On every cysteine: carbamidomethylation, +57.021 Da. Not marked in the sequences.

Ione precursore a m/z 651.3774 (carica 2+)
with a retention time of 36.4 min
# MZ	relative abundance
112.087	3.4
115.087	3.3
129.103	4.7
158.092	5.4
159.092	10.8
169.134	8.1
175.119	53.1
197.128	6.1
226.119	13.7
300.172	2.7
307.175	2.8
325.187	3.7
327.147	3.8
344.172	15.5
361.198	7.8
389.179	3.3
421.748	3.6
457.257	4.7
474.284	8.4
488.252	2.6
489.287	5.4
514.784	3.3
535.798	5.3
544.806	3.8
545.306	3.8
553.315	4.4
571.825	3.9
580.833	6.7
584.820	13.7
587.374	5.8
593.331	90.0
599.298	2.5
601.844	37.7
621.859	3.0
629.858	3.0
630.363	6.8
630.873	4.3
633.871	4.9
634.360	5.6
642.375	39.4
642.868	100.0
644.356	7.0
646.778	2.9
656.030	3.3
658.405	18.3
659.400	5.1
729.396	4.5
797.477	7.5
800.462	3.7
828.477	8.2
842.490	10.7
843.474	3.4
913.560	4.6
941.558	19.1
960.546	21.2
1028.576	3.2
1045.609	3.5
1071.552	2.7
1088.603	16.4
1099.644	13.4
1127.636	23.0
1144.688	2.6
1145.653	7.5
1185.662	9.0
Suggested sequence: VPQYRAILWR 0.99
Mods: none; Formula: C62H96N18O13; Calculated monoisotopic mass: 1300.7404 Da; Error: -0.1 ppm; Explained intensity: 81%; Bond coverage: 9 of 9; Neutral mass: 1300.740 Da; Stretches of unproven order: none
Ion assignments: {"112.087": "imm R-NH3", "158.092": "y1-NH3", "159.092": "imm W", "169.134": "a2", "175.119": "y1", "197.128": "b2", "226.119": "internal-PQ", "300.172": "internal-LW", "307.175": "b3-H2O", "325.187": "b3", "344.172": "y2-NH3", "361.198": "y2", "457.257": "y3-NH3", "474.284": "y3", "488.252": "b4", "489.287": "y7++", "544.806": "y8-NH3++", "545.306": "y8-NH3++ isotope", "553.315": "y8++", "587.374": "y4", "593.331": "y9-NH3++", "601.844": "y9++", "642.375": "p-H2O++", "642.868": "p-NH3++", "644.356": "b5", "658.405": "y5", "797.477": "y6-NH3", "828.477": "b7", "913.560": "a8", "941.558": "b8", "960.546": "y7-NH3", "1088.603": "y8-NH3", "1099.644": "a9", "1127.636": "b9", "1185.662": "y9-NH3"}

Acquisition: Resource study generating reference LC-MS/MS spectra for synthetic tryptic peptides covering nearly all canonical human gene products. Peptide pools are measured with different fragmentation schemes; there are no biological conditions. Sample conditions: run type: standard. Fragmentation: HCD. These are synthetic peptides, not a digest.